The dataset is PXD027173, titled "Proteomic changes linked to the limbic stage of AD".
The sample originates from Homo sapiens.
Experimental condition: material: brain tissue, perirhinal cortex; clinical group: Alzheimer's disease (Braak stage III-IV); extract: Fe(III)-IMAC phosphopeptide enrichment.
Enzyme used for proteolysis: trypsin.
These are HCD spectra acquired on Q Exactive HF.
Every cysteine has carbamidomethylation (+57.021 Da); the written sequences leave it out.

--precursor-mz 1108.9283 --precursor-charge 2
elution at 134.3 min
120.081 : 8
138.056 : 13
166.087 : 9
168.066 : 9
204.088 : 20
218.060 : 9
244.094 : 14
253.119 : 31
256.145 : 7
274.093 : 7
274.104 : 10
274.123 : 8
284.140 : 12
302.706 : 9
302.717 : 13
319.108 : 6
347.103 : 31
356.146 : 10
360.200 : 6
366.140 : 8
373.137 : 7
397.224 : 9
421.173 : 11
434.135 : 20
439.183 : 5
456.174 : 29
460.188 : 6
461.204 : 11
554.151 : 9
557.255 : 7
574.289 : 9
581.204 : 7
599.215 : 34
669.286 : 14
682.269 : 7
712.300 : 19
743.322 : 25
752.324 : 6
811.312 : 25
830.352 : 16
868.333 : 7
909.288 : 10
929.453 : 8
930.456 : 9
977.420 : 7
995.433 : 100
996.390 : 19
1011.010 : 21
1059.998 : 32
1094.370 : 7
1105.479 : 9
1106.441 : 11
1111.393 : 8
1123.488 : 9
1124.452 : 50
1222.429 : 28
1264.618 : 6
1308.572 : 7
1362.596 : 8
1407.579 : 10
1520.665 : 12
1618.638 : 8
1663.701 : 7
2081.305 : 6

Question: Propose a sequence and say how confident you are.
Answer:
- NEET[Phospho]PEEGQQPWLCGESF [0.99]

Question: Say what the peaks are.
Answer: 120.081 = immonium F; 166.087 = y(1); 218.060 = internal-CG; 244.094 = b(2); 253.119 = y(2); 256.145 = internal-PW-CO; 274.104 = internal-GES; 274.123 = internal-LC; 284.140 = internal-PW; 347.103 = internal-CGE; 356.146 = internal-PEE; 373.137 = b(3); 397.224 = internal-PWL; 421.173 = y(4)-H2O; 434.135 = internal-CGES; 439.183 = y(4); 456.174 = b(4)-H3PO4; 460.188 = internal-LCGE; 554.151 = b(4); 557.255 = internal-PWLC; 581.204 = y(5)-H2O; 599.215 = y(5); 669.286 = internal-PEEGQQ; 682.269 = b(6)-H3PO4; 712.300 = y(6); 743.322 = internal-PWLCGE; 811.312 = b(7)-H3PO4; 868.333 = b(8)-H3PO4; 909.288 = b(7); 977.420 = y(8)-H2O; 995.433 = y(8); 996.390 = b(9)-H3PO4; 1094.370 = b(9); 1105.479 = y(9)-H2O; 1123.488 = y(9); 1124.452 = b(10)-H3PO4; 1222.429 = b(10); 1308.572 = y(11); 1407.579 = b(12)-H3PO4; 1520.665 = b(13)-H3PO4; 1618.638 = b(13); 1663.701 = y(14)

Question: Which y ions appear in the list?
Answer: y1, y2, y4, y5, y6, y8, y9, y11 and y14.

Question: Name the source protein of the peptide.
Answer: Ganglioside-induced differentiation-associated protein 1 (GDAP1, Q8TB36), residues 227 to 244.

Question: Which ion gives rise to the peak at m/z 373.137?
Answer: m/z 373.137 is assigned as b(3), that is, the first 3 residues (NEE), charge 1+.

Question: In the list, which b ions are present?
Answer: b2, b3, b4, b7, b9, b10 and b13.